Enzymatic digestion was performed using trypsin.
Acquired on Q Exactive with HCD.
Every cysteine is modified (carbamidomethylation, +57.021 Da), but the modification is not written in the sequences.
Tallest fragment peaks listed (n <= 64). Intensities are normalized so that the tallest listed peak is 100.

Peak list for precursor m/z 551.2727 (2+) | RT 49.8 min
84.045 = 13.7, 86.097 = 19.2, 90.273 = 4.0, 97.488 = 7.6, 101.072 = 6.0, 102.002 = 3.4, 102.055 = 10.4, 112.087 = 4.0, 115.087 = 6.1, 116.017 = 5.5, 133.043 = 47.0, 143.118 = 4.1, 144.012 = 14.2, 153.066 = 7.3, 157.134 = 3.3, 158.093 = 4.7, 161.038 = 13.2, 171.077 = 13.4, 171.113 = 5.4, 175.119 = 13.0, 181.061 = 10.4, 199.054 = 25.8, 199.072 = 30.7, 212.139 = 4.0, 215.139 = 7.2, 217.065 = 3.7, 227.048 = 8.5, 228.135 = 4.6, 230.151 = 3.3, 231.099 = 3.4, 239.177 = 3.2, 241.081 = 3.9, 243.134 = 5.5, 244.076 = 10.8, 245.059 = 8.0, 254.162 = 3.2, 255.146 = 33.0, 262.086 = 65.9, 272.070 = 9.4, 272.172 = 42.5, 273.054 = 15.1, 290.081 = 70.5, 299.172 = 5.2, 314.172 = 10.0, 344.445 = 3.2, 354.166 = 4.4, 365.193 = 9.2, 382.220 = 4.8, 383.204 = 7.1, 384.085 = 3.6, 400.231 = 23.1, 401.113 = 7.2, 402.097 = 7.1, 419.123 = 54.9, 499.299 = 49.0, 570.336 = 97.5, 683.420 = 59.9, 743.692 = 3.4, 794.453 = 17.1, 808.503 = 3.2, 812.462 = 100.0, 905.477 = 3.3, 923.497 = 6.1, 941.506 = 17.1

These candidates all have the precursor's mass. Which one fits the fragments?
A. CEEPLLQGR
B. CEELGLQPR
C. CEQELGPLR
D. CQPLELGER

Best fit: B
Matched ions (b and y): 6 for A, 9 for B, 4 for C and 2 for D.

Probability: 0.99
Fragment annotation:
175.119  y1 +R
272.172  y2 +P
400.231  y3 +Q
570.336  y5 +GL
683.420  y6 +L
812.462  y7 +E
941.506  y8 +E
290.081  b2 +CE
419.123  b3 +E
158.093  y1-NH3
254.162  y2-H2O
255.146  y2-NH3
382.220  y3-H2O
383.204  y3-NH3
794.453  y7-H2O
923.497  y8-H2O
272.070  b2-H2O
401.113  b3-H2O
133.043  a1
262.086  a2
143.118  internal LG-CO
171.113  internal LG
215.139  internal EL-CO
243.134  internal EL
299.172  internal GLQ
84.045  E-H2O immonium
86.097  L/I immonium
101.072  Q immonium
102.055  E immonium
112.087  R-NH3 immonium